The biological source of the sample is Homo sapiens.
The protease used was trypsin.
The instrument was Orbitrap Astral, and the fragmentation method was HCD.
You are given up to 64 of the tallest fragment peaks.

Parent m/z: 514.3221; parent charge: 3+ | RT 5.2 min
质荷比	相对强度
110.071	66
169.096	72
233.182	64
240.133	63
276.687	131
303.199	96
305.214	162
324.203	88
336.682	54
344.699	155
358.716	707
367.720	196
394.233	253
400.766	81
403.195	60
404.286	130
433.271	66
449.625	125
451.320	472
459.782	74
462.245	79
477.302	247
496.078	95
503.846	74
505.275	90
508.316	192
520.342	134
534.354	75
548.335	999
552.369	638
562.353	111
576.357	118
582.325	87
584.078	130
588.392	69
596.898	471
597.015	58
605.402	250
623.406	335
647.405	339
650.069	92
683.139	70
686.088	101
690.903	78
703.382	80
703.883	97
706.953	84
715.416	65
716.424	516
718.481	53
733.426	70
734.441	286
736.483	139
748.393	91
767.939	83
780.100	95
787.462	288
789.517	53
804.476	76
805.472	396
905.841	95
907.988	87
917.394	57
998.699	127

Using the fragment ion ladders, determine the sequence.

Charge 3+ and m/z 514.3221 put the neutral mass of the precursor at 1539.944 Da.

y series, C-terminal residue first, counted from water plus a proton (19.018):
y1 451.320: +432.302 = K(+304.21)
y2 552.369: +101.049 = T
y3 623.406: +71.037 = A
y4 736.483: +113.077 = L/I
Last y ion to whole peptide (MH+): 804.47 = a stretch that the mass alone does not identify

The b series goes from the N-terminus, and its starting value is a proton (1.007):
b2 477.302: +476.295 = a gap that fits A + T, after taking off the terminal +304.21 (order open)
b3 548.335: +71.033 = A
b4 647.405: +99.070 = V
b5 734.441: +87.036 = S
b6 805.472: +71.031 = A

Putting the steps together: <gap 476.295>AVSALATK(tmtpro). This is not a full sequence. L is written for L/I.

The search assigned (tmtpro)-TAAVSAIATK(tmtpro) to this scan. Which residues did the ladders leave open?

(tmtpro)-TA accounts for the 476.295 gap (calc. 476.292).
Its calculated mass is 1539.948 Da, and the precursor gives 1539.944.

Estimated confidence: near certain
Fragment matches: 548.335: b3, 552.369: y2, 716.424: b5-H2O, 451.320: y1, 805.472: b6, 647.405: b4, 623.406: y3, 787.462: b6-H2O, 734.441: b5, 605.402: y3-H2O, 477.302: b2, 508.316: precursor-H2O^3+, 305.214: cleaved tag, 736.483: y4, 520.342: a3, 276.687: y2^2+, 303.199: y3-H2O^2+, 534.354: y2-H2O, 718.481: y4-H2O, 789.517: y5-H2O